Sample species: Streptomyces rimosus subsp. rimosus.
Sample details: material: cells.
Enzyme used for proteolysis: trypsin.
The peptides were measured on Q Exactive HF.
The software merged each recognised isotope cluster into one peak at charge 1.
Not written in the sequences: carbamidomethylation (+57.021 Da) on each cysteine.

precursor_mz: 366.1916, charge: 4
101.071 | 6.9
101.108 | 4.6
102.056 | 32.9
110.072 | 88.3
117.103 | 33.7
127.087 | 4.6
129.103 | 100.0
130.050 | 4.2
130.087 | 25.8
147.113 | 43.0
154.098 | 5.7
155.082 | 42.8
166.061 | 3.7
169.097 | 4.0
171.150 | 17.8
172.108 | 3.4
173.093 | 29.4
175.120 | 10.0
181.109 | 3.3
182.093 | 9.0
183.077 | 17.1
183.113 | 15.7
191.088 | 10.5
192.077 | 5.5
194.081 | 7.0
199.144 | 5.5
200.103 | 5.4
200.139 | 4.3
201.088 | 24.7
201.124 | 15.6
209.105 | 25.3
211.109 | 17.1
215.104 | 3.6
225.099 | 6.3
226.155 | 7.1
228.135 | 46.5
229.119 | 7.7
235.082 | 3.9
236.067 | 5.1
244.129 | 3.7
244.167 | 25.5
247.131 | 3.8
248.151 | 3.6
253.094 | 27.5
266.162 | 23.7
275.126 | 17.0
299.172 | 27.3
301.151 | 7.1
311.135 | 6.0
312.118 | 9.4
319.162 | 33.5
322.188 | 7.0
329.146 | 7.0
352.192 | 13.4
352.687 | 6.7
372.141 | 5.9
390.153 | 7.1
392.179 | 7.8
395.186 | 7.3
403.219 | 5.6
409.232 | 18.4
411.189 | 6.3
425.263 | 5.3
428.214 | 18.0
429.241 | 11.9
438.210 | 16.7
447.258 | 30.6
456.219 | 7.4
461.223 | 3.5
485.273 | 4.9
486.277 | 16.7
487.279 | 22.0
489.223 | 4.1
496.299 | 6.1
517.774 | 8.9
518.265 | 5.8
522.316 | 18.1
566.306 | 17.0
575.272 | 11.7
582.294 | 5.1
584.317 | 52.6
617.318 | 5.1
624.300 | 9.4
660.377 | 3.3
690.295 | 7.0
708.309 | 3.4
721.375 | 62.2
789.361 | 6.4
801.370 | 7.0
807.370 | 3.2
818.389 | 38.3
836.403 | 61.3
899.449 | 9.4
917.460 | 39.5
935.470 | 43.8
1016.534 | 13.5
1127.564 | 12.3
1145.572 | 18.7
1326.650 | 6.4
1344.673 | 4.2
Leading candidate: VQAEVVDHHKGDK, probability 99%
Calculated mass: 1460.7372 Da
Mass error: +0.1 ppm
Matched intensity: 69%
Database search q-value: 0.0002
Organism: Streptomyces rimosus
Observed mass: 1460.737 Da
Explained peaks: Q immonium (101.071) | K immonium (101.108) | E immonium (102.056) | H immonium (110.072) | y1-H2O (129.103) | y1-NH3 (130.087) | y1 (147.113) | int VV-CO (171.150) | int QA-CO (172.108) | int AE-CO (173.093) | int AE-H2O (183.077) | int VV (199.144) | int QA (200.103) | a2 (200.139) | int AE (201.088) | int EV-CO (201.124) | b2-NH3 (211.109) | int VD (215.104) | int DH-CO (225.099) | b2 (228.135) | int EV (229.119) | y2-H2O (244.129) | int HH-CO (247.131) | int DH (253.094) | int HK (266.162) | int HH (275.126) | b3 (299.172) | y3-H2O (301.151) | int QAE-H2O (311.135) | y3 (319.162) | int QAE (329.146) | int DHH (390.153) | int HHK (403.219) | b4-NH3 (411.189) | b4 (428.214) | int HKGD (438.210) | y4 (447.258) | int VDHH (489.223) | y9++ (517.774) | y5-H2O (566.306) | y10++ (582.294) | y5 (584.317) | y6 (721.375) | y7-H2O (818.389) | y7 (836.403) | y8-H2O (917.460) | y8 (935.470) | y9-H2O (1016.534) | y10-H2O (1145.572) | y12-H2O (1344.673)